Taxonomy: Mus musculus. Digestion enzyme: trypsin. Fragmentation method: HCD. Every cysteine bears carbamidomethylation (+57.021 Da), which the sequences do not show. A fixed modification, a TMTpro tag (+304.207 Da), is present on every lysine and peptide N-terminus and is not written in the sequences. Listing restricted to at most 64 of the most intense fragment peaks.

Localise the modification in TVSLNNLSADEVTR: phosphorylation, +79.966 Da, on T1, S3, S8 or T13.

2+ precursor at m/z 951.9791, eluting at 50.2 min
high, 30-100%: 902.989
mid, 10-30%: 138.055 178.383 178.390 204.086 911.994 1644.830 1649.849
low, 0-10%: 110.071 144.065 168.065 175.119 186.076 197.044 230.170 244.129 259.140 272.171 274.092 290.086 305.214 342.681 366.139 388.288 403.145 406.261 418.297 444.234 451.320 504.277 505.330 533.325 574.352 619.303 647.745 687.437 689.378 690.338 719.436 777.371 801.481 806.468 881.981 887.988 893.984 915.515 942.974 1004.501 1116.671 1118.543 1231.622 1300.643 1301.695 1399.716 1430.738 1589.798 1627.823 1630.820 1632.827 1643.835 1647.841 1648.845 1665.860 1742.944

The assignment to S3 agrees with b1 at 406.261 and b2 at 505.330, while the assignment to T1 does not. Ion(s) y7 at 777.371, y9 at 1004.501 and y11 at 1231.622: match for S3, no match for S8. Ion(s) y4 at 504.277, y9 at 1004.501 and y11 at 1231.622: match for S3, no match for T13. S3 carries the modification: TVS[+79.9663]LNNLSADEVTR.

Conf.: very strong, 99%
Peak identities:
175.12,y1
259.14,y2-17
305.21,tag ion
403.15,int SADE
406.26,b1
504.28,y4
505.33,b2
574.35,b3-98
619.30,y5
687.44,b4-98
690.34,y6
777.37,y7
801.48,b5-98
902.99,precursor-98^2
915.52,b6-98
942.97,precursor-18^2
1004.50,y9
1118.54,y10
1231.62,y11
1300.64,y12-98
1301.70,b10-98
1430.74,b11-98